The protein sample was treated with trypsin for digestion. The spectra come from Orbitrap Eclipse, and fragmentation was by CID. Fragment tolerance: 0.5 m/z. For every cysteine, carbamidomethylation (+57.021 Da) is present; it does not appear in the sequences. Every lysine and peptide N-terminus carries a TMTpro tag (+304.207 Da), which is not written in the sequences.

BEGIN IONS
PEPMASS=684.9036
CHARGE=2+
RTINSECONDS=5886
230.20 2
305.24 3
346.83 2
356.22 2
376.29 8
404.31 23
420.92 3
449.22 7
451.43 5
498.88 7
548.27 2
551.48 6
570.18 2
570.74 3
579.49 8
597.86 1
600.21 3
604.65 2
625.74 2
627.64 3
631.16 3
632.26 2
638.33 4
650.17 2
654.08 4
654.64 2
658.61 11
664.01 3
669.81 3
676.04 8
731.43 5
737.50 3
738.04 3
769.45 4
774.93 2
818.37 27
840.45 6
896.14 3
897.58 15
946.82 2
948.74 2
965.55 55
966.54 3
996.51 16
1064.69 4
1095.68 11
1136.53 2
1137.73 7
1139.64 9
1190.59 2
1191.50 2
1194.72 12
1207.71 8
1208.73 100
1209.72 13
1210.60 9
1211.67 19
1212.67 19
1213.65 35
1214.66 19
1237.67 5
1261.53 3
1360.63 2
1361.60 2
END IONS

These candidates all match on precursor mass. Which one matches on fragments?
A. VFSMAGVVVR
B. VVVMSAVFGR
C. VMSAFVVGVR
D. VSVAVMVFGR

The answer is A.

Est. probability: 0.99
Peak assignments:
ion	m/z
a1	376.29
b1	404.31
b2	551.48
b3	638.33
precursor-H2O++	676.04
y7	731.43
b4	769.45
y8	818.37
b5	840.45
b6	897.58
y9	965.55
y9 isotope	966.54
b7	996.51
b8	1095.68
b9	1194.72